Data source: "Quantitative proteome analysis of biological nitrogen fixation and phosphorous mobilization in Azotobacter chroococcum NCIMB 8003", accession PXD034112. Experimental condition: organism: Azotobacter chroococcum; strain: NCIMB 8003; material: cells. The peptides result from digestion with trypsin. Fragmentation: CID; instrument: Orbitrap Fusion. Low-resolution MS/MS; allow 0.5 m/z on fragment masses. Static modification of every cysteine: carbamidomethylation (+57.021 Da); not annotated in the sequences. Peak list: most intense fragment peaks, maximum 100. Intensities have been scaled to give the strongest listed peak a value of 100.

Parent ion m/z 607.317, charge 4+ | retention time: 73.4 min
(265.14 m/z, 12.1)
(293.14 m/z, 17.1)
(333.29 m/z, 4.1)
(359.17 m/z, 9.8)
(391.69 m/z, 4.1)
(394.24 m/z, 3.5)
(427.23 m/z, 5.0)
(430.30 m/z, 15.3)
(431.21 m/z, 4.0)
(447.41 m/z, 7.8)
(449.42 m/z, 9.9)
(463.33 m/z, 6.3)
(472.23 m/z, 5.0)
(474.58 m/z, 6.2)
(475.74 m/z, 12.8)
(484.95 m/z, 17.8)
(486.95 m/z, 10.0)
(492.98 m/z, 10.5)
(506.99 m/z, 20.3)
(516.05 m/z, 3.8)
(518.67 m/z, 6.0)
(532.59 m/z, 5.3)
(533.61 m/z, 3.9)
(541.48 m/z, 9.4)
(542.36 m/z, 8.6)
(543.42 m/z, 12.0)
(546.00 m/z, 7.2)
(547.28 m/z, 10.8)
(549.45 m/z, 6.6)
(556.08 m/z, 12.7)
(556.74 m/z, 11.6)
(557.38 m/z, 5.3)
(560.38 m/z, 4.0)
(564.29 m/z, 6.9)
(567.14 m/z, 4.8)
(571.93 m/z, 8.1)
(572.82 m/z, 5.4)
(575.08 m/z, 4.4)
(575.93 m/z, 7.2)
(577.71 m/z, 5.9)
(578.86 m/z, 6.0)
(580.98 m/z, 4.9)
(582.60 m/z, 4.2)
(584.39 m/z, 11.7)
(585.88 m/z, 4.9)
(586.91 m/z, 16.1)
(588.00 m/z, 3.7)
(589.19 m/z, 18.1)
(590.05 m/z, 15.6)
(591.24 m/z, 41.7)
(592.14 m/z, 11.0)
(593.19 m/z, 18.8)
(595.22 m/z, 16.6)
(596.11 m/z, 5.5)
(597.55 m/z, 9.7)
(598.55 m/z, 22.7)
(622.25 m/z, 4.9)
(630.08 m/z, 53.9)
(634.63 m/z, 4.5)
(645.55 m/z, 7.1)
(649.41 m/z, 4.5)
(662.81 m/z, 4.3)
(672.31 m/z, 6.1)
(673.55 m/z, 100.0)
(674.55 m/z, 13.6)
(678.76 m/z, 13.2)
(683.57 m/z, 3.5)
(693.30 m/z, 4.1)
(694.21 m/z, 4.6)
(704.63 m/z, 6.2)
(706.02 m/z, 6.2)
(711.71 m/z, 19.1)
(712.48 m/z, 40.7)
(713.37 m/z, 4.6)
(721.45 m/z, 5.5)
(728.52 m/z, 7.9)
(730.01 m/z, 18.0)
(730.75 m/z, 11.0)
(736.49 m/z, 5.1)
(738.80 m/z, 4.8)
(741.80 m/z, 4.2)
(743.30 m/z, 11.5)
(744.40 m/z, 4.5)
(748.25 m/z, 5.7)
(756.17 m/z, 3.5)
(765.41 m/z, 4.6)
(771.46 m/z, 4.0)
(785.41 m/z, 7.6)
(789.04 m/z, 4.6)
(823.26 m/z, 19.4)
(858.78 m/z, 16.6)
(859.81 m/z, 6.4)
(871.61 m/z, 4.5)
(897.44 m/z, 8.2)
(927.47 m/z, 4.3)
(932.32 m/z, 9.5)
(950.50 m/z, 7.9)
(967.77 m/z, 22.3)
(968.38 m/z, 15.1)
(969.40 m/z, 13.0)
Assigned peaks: 506.99 [y8^2], 630.08 [y10^2], 673.55 [y11^2], 730.01 [y12^2], 823.26 [y14^2], 858.78 [y15^2], 932.32 [y16^2], 967.77 [y17^2], 712.48 [y19^3], 293.14 [b2], 394.24 [b3], 564.29 [b5], 897.44 [b8], 968.38 [b9], 541.48 [b10^2], 265.14 [a2], 449.42 [y11^3 or b8^2]
Best candidate: YETVAFADAISFVSTVQREHR, 50% or YETVAFADALSFVSTVQREHR, 50%
Observed mass: 2425.239 Da